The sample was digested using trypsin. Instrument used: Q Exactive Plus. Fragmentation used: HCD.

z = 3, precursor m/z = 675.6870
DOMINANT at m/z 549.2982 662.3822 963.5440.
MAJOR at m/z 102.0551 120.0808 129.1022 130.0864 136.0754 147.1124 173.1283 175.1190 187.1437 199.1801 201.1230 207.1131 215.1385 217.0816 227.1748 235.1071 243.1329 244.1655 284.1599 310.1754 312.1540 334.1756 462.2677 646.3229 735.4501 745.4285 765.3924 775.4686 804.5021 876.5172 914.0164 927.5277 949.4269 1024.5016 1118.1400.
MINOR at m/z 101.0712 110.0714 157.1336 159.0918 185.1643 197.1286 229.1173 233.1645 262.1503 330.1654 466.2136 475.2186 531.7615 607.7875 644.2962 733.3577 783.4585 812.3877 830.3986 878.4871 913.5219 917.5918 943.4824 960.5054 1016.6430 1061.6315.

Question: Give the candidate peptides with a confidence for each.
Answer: M[Oxidation]KQELSSELSTLLSSLSR
Confidence: 99%

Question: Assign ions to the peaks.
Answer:
* 662.3822 = y6+
* 549.2982 = y5+
* 963.5440 = y9+
* 949.4269 = b8+
* 775.4686 = y7+
* 876.5172 = y8+
* 462.2677 = y4+
* 312.1540 = int(ELS-H2O)
* 175.1190 = y1+
* 102.0551 = imm. E
* 646.3229 = b5+
* 330.1654 = int(ELS)
* 475.2186 = b8++
* 733.3577 = b6+
* 262.1503 = y2+
* 466.2136 = b8-H2O++
* 531.7615 = b9++
* 101.0712 = imm. Q

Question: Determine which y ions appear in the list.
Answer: y1, y2, y4, y5, y6, y7, y8 and y9.